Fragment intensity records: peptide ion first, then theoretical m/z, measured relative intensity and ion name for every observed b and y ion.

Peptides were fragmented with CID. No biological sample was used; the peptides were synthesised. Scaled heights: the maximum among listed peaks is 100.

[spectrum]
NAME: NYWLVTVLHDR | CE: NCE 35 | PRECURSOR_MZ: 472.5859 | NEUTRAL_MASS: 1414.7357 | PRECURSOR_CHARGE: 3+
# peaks
175.119: 2% y1
214.106: 1% y3++
270.648: 1% y4++
278.114: 10% b2
290.146: 1% y2
320.182: 1% y5++
370.706: 6% y6++
420.240: 10% y7++
427.205: 6% y3
464.193: 11% b3
476.782: 2% y8++
540.289: 4% y4
563.806: 1% b9++
569.822: 100% y9++
577.277: 2% b4
621.319: 1% b10++
639.357: 1% y5
651.354: 4% y10++
676.345: 1% b5
740.405: 2% y6
777.393: 1% b6
839.473: 1% y7
876.461: 1% b7
952.557: 1% y8
989.545: 1% b8

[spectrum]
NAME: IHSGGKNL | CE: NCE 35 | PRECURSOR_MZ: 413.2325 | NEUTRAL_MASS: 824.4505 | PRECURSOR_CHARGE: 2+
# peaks
132.102: 1% y1
198.106: 1% b4++
216.134: 1% y4++
244.645: 1% y5++
246.145: 5% y2
251.150: 68% b2
288.161: 1% y6++
290.664: 3% b6++
338.182: 15% b3
347.685: 18% b7++
356.690: 58% y7++
374.240: 3% y3
395.204: 14% b4
431.261: 2% y4
452.225: 1% b5
488.283: 17% y5
575.315: 100% y6
580.320: 15% b6
694.363: 1% b7
712.374: 3% y7

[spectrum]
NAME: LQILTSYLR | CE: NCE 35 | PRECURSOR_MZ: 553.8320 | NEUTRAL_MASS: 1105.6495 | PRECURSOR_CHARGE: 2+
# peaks
175.119: 1% y1
242.150: 47% b2
288.203: 2% y2
320.177: 1% y5++
355.234: 25% b3
433.261: 1% y7++
451.266: 6% y3
468.318: 13% b4
497.290: 5% y8++
538.298: 15% y4
569.366: 4% b5
639.346: 33% y5
656.398: 3% b6
752.430: 54% y6
819.461: 1% b7
865.514: 100% y7
932.545: 2% b8
993.573: 1% y8

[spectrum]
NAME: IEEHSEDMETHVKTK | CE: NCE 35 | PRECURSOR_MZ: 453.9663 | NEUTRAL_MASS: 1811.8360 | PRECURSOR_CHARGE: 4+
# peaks
147.113: 1% y1
159.113: 3% y4+++
238.166: 1% y4++
238.482: 1% y6+++
243.134: 16% b2
248.160: 2% y2
255.121: 3% b4++
281.496: 1% y7+++
298.637: 4% b5++
306.695: 3% y5++
325.176: 2% y8+++
357.219: 32% y6++
363.159: 4% b6++
363.518: 4% y9+++
372.177: 1% b3
376.255: 4% y3
406.533: 2% y10+++
420.672: 7% b7++
421.740: 11% y7++
435.543: 16% y11+++
446.847: 5% b11+++
475.324: 13% y4
479.870: 11% b12+++
481.230: 10% y12+++
486.192: 3% b8++
487.260: 22% y8++
509.235: 7% b4
522.568: 3% b13+++
524.244: 83% y13+++
544.774: 11% y9++
550.714: 11% b9++
567.258: 100% y14+++
596.267: 4% b5
601.237: 46% b10++
609.295: 10% y10++
612.383: 3% y5
652.811: 18% y11++
669.767: 2% b11++
713.430: 3% y6
719.301: 1% b12++
725.310: 1% b6
783.349: 2% b13++
840.337: 2% b7
842.473: 1% y7
971.378: 2% b8
973.514: 1% y8
1088.541: 1% y9
1100.420: 1% b9

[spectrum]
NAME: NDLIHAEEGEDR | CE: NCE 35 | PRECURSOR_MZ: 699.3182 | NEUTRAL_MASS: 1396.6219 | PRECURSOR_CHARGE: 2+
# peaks
230.077: 5% b2
290.146: 9% y2
332.674: 1% b6++
343.161: 40% b3
397.196: 1% b7++
403.170: 1% y7++
419.188: 1% y3
456.245: 6% b4
471.699: 34% y8++
476.210: 12% y4
490.228: 1% b9++
528.241: 11% y9++
554.749: 1% b10++
584.783: 31% y10++
593.304: 16% b5
605.253: 13% y5
612.262: 1% b11++
642.297: 6% y11++
664.341: 13% b6
734.295: 25% y6
793.384: 7% b7
805.332: 58% y7
922.427: 8% b8
942.391: 100% y8
979.448: 1% b9
1055.475: 21% y9
1108.491: 8% b10
1168.559: 2% y10
1223.517: 6% b11
1283.586: 1% y11